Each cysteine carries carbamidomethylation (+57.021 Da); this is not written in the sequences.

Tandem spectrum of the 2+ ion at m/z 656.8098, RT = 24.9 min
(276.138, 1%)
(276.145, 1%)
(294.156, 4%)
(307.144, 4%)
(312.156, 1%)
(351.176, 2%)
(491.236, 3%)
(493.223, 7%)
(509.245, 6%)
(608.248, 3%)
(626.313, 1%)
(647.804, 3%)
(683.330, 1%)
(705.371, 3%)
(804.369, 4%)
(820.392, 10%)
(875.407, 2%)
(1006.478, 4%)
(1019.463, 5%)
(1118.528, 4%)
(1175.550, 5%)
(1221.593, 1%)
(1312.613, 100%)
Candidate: HGVGSAPVDWCK
Certainty: almost certain
Modifications: only the fixed ones; Formula: C57H85N17O17S; Intensity explained: 97%; Source protein: Arginine biosynthesis bifunctional protein ArgJ (argJ, Q9A3Y4); Observed mass: 1311.605 Da
Peak labels: b3-H2O at 276.145, b3 at 294.156, y2 at 307.144, PVD internal at 312.156, b4 at 351.176, b6-H2O at 491.236, y3 at 493.223, b6 at 509.245, y4 at 608.248, precursor-H2O++ at 647.804, b8 at 705.371, y6 at 804.369, b9 at 820.392, y7 at 875.407, b10 at 1006.478, y9 at 1019.463, y10 at 1118.528, y11 at 1175.550, precursor at 1312.613

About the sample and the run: Origin (species): Caulobacter vibrioides NA1000. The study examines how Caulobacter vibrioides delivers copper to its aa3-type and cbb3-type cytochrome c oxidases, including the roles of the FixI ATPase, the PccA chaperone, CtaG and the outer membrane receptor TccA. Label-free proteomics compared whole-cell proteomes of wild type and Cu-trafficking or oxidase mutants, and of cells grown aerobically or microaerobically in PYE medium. Conditions of this sample: strain: NA1000; material: whole cells. Proteolytic enzyme: trypsin. The mass spectrometer was timsTOF Pro.